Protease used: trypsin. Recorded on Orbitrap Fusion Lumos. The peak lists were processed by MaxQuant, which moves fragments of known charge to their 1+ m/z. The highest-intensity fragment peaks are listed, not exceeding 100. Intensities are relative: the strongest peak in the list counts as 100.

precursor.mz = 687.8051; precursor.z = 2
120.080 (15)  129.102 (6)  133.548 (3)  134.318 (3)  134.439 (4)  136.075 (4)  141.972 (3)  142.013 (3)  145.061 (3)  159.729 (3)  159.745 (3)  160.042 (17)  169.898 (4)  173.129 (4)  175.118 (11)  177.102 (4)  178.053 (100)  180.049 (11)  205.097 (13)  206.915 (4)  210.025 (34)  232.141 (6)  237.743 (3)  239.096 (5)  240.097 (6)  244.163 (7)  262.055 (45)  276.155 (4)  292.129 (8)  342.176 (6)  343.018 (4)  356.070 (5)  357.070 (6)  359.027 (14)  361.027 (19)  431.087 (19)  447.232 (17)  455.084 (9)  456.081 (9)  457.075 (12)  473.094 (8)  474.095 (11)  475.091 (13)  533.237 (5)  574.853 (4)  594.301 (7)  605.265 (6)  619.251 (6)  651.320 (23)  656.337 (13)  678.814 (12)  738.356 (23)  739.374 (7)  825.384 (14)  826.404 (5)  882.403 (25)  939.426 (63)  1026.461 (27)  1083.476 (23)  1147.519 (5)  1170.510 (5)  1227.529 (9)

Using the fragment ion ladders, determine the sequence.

The neutral mass is 1373.596 Da for the 2+ precursor at m/z 687.8051.

y ions: C-terminus first, starting mass water plus a proton (19.018):
y1 175.118: +156.100 = R
y2 232.141: +57.023 = G
y4 447.232: +215.091 = a gap that may be N + T, or Q + S (this step gives no order)
y5 594.301: +147.069 = F
y6 651.320: +57.019 = G
y7 738.356: +87.036 = S
y8 825.384: +87.028 = S
y9 882.403: +57.019 = G
y10 939.426: +57.023 = G
y11 1026.461: +87.035 = S
y12 1083.476: +57.015 = G
y13 1170.510: +87.034 = S
y14 1227.529: +57.019 = G
Remainder from the last y ion to MH+: 147.07 = F

b-ion ladder, read starting at the N-terminus, from a single proton (1.007):
b2 205.097: +204.090 = a gap that may be F + G (this step gives no order)
b3 292.129: +87.032 = S

From these steps alone: FGSGSGGSSGF<gap 215.091>GR.

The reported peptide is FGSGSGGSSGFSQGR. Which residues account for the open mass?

Gap 215.091 -> SQ (215.091)
The peptide's calculated mass is 1373.596 Da.

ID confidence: confident
Labelled peaks:
mz,ion
120.080,imm. F
145.061,internal-GS
175.118,y_1
177.102,a_2
205.097,b_2
232.141,y_2
292.129,b_3
447.232,y_4
533.237,y_12-H2O^2
594.301,y_5
605.265,y_14-H2O^2
619.251,b_8-H2O
651.320,y_6
738.356,y_7
825.384,y_8
882.403,y_9
939.426,y_10
1026.461,y_11
1083.476,y_12
1170.510,y_13
1227.529,y_14